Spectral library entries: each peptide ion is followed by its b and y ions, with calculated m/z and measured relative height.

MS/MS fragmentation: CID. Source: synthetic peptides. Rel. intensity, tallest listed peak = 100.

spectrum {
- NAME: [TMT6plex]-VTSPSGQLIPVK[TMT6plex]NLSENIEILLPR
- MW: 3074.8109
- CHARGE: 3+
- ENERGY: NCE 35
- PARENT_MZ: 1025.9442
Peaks
> m_z 329.239, y 8, label b(1)
> m_z 370.737, y 3, label y(6)^2
> m_z 385.256, y 5, label y(3)
> m_z 430.286, y 8, label b(2)
> m_z 498.340, y 5, label y(4)
> m_z 517.318, y 19, label b(3)
> m_z 611.424, y 19, label y(5)
> m_z 701.403, y 7, label b(5)
> m_z 740.466, y 8, label y(6)
> m_z 758.425, y 4, label b(6)
> m_z 833.519, y 21, label b(12)^2
> m_z 853.551, y 5, label y(7)
> m_z 884.530, y 15, label y(13)^2
> m_z 886.483, y 33, label b(7)
> m_z 890.540, y 14, label b(13)^2
> m_z 934.064, y 2, label y(14)^2
> m_z 947.082, y 12, label b(14)^2
> m_z 967.594, y 15, label y(8)
> m_z 982.591, y 100, label y(15)^2
> m_z 990.598, y 9, label b(15)^2
> m_z 999.567, y 36, label b(8)
> m_z 1039.133, y 14, label y(16)^2
> m_z 1055.120, y 15, label b(16)^2
> m_z 1095.675, y 9, label y(17)^2
> m_z 1096.636, y 8, label y(9)
> m_z 1112.141, y 5, label b(17)^2
> m_z 1112.651, y 68, label b(9)
> m_z 1159.704, y 3, label y(18)^2
> m_z 1168.683, y 10, label b(18)^2
> m_z 1183.668, y 19, label y(10)
> m_z 1188.215, y 8, label y(19)^2
> m_z 1209.704, y 1, label b(10)
> m_z 1231.731, y 5, label y(20)^2
> m_z 1233.204, y 23, label b(19)^2
> m_z 1280.257, y 33, label y(21)^2
> m_z 1289.746, y 24, label b(20)^2
> m_z 1296.752, y 11, label y(11)
> m_z 1308.772, y 6, label b(11)
> m_z 1323.773, y 27, label y(22)^2
> m_z 1346.288, y 28, label b(21)^2
> m_z 1374.297, y 65, label y(23)^2
> m_z 1402.831, y 24, label b(22)^2
> m_z 1410.795, y 17, label y(12)
> m_z 1451.357, y 9, label b(23)^2
> m_z 1768.053, y 6, label y(13)
> m_z 1867.121, y 2, label y(14)
> m_z 1964.174, y 43, label y(15)
}

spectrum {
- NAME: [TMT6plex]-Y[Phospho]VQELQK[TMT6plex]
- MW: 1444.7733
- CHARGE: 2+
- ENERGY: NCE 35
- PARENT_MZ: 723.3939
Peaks
> m_z 376.276, y 92, label y(1)
> m_z 473.200, y 96, label b(1)
> m_z 487.298, y 19, label y(6)^2
> m_z 504.334, y 60, label y(2)
> m_z 572.268, y 77, label b(2)
> m_z 617.418, y 97, label y(3)
> m_z 700.327, y 80, label b(3)
> m_z 746.461, y 45, label y(4)
> m_z 829.369, y 100, label b(4)
> m_z 874.520, y 76, label y(5)
> m_z 942.453, y 70, label b(5)
> m_z 973.588, y 81, label y(6)
> m_z 1070.512, y 71, label b(6)
}

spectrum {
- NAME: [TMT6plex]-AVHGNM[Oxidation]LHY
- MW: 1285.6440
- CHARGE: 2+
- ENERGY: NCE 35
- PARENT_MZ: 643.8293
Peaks
> m_z 297.682, y 2, label b(4)^2
> m_z 301.207, y 17, label b(1)
> m_z 319.140, y 47, label y(2)
> m_z 354.703, y 4, label b(5)^2
> m_z 400.276, y 9, label b(2)
> m_z 428.221, y 11, label b(6)^2
> m_z 432.224, y 6, label y(3)
> m_z 444.195, y 4, label y(7)^2
> m_z 484.763, y 26, label b(7)^2
> m_z 537.335, y 17, label b(3)
> m_z 553.292, y 100, label b(8)^2
> m_z 579.260, y 6, label y(4)
> m_z 594.356, y 6, label b(4)
> m_z 693.302, y 6, label y(5)
> m_z 708.399, y 6, label b(5)
> m_z 750.324, y 6, label y(6)
> m_z 855.434, y 11, label b(6)
> m_z 887.383, y 9, label y(7)
> m_z 968.518, y 36, label b(7)
> m_z 986.451, y 2, label y(8)
}